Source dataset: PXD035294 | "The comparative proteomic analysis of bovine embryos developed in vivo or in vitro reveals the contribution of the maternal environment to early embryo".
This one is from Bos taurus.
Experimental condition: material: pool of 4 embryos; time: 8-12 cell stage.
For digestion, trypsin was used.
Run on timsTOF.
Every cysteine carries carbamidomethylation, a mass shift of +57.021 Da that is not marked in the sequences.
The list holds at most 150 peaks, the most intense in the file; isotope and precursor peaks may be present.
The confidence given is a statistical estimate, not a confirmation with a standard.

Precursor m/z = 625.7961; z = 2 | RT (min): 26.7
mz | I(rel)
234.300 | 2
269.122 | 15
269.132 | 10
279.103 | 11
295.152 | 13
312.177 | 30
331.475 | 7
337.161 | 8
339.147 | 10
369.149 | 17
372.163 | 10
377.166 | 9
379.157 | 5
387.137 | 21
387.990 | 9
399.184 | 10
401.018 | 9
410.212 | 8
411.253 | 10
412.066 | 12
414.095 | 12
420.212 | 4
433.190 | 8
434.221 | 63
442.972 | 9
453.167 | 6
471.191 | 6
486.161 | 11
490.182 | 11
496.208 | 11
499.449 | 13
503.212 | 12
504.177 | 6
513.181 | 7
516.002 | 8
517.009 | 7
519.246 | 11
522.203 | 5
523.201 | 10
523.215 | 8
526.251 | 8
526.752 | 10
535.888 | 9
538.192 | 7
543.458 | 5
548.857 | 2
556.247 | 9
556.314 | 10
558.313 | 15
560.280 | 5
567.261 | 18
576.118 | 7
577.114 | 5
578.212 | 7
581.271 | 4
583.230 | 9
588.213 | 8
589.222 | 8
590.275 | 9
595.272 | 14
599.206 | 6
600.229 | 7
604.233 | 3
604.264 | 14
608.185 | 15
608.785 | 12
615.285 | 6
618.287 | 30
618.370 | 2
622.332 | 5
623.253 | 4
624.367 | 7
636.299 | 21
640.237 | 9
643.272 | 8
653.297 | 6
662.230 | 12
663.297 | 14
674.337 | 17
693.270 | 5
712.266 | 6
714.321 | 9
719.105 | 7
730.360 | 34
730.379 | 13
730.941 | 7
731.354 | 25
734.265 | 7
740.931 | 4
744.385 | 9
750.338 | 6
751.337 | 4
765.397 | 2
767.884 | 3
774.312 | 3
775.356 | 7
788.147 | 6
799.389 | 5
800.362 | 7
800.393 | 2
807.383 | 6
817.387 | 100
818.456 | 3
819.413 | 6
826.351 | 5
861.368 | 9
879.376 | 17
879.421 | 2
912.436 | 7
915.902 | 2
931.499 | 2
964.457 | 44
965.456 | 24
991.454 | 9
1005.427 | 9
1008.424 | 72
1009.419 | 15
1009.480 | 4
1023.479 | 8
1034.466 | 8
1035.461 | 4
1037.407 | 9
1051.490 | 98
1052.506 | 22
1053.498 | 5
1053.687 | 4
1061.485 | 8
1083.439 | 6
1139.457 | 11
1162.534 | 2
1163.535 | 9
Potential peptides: {"AQSFSGDFVHR": "99%"}
PTMs: none
Monoisotopic mass: 1249.5840 Da
Mass error: -5.1 ppm
Explained intensity: 30%
From protein: Transmembrane protein 87A (TMEM87A, A0AAA9TJA9)
Residues: 134-144
Protein's organism: Bos taurus
Residues whose order the peaks leave open: G6-D7, H10-R11
Peaks accounted for: {"269.122": "b3-H2O", "295.152": "y2-NH3", "312.177": "y2", "379.157": "int(SFSG)", "411.253": "y3", "526.251": "y9^2", "526.752": "y9^2 13C", "558.313": "y4", "581.271": "y10-H2O^2", "590.275": "y10^2", "693.270": "b7", "730.360": "y6", "799.389": "y7-H2O", "800.362": "y7-NH3", "800.393": "y7-H2O 13C", "817.387": "y7", "964.457": "y8", "965.456": "y8 13C", "1034.466": "y9-NH3", "1035.461": "y9-NH3 13C", "1051.490": "y9", "1162.534": "y10-NH3"}